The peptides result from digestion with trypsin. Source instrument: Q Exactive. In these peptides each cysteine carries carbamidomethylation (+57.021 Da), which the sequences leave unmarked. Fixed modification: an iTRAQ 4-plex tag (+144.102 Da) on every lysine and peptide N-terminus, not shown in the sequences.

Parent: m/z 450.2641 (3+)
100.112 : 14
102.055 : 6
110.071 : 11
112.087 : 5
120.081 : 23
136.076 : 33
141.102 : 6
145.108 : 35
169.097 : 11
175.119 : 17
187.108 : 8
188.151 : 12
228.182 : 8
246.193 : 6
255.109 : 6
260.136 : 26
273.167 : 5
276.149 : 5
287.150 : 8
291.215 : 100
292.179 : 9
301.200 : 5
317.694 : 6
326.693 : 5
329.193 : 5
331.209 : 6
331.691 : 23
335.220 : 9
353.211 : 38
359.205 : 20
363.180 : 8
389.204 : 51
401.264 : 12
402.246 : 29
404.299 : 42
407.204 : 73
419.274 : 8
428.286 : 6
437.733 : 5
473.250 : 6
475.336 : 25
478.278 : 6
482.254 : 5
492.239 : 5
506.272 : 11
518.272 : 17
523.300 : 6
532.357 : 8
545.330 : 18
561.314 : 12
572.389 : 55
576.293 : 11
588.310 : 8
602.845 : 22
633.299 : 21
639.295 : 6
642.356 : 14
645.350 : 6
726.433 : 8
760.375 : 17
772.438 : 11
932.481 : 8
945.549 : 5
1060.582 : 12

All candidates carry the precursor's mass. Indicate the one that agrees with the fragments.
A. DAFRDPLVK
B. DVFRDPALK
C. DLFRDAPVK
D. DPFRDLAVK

Candidate B. Ion matches (b and y): 3 for A, 12 for B, 3 for C and 3 for D.

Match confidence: near certain, 99%
Ions assigned: 291.215: y1, 404.299: y2, 475.336: y3, 572.389: y4, 545.330: y8++, 260.136: b1, 359.205: b2, 506.272: b3, 331.691: b4++, 389.204: b5++, 437.733: b6++, 473.250: b7++, 645.350: b4-NH3, 760.375: b5-NH3, 331.209: a2, 478.278: a3, 141.102: int. PA-CO, 169.097: int. PA, 518.272: int. VFRD, 112.087: Imm-R-NH3, 120.081: Imm-F, 145.108: intact tag